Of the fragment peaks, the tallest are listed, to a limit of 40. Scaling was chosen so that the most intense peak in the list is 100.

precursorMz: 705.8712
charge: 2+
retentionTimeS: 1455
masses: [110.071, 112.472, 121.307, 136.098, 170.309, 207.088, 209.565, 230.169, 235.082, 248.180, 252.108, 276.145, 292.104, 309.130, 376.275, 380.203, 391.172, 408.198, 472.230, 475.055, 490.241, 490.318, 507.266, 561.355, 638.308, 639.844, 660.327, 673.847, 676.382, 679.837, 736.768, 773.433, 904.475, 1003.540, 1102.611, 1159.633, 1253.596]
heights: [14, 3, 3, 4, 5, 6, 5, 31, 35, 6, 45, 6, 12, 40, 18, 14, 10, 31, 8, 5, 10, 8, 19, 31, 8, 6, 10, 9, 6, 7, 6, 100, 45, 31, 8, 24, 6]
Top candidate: NHGVVMPDANK[TMT6plex]
Probability correct: 99%
Modified residues: a TMT 6/10/11-plex tag on K11
Elemental formula: C57[13C]4H100N17[15N]O18S
Monoisotopic mass: 1409.7288 Da
Mass error: -0.7 ppm
Backbone bonds with an ion: 9 of 10
Source protein: methylmalonate-semialdehyde dehydrogenase (CoA acylating) (ALDH6A1, A0ABI8AAA9)
Location: 323-333
Organism: Felis catus
Observed mass: 1409.728 Da
Stretches of unproven order: N1-H2
Assignments: y1 +K[TMT6plex] (376.275), y2 +N (490.318), y3 +A (561.355), y4 +D (676.382), y5 +P (773.433), y6 +M (904.475), y7 +V (1003.540), y8 +V (1102.611), y9 +G (1159.633), b2 +NH (252.108), b3 +G (309.130), b4 +V (408.198), b5 +V (507.266), b6 +M (638.308), y10-18^2 (639.844), b2-17 (235.082), b3-17 (292.104), b4-17 (391.172), b5-17 (490.241), a4 (380.203), immonium H (110.071), tag ion (230.169)

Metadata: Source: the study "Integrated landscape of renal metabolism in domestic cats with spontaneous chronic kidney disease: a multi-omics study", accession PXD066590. organism=Felis catus. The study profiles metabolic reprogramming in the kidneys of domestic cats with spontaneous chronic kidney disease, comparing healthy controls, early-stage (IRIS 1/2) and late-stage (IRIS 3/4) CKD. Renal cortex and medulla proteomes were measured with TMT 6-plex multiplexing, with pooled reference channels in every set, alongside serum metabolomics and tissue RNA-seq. Experimental condition: material: kidney cortex. Protease: trypsin. The mass spectrometer was Orbitrap Fusion Lumos.